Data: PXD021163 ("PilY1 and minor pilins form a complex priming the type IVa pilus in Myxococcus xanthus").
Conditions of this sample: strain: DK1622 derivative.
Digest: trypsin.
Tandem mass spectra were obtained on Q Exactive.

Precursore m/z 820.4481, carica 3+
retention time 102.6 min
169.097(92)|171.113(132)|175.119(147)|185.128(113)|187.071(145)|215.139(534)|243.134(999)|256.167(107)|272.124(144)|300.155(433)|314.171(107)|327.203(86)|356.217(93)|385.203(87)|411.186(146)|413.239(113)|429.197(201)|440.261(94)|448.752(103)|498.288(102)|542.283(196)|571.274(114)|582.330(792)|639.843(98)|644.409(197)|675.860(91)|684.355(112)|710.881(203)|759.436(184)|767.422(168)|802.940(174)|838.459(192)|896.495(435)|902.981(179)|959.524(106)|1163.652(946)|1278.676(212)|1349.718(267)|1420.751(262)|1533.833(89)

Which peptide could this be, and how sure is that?
IELGEIEAALAADPAVHDSVVLAR, probability 90%

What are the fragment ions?
169.097  PA internal
171.113  LG internal
175.119  y1
185.128  AL internal
187.071  GE internal
215.139  a2
243.134  b2
256.167  AAL internal
272.124  EAA internal
300.155  ELG internal
314.171  IEA internal
327.203  AALA internal
356.217  b3
413.239  b4
429.197  ELGE internal
448.752  y8++
498.288  y9++
542.283  b5
582.330  y11++
639.843  y12++
644.409  y6
710.881  y14++
759.436  y7
767.422  y15++
802.940  y16++
838.459  y17++
896.495  y8
902.981  y18++
959.524  y19++
1163.652  y11
1278.676  y12
1349.718  y13
1420.751  y14
1533.833  y15

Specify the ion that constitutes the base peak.
Assignment for m/z 243.134: b2, i.e. the first 2 residues (IE), charge 1+.

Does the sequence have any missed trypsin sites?
No missed sites.

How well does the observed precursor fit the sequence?
The deviation from the calculated m/z of 820.4429 is +6.4 ppm.

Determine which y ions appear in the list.
y1, y6, y7, y8, y9, y11, y12, y13, y14, y15, y16, y17, y18 and y19.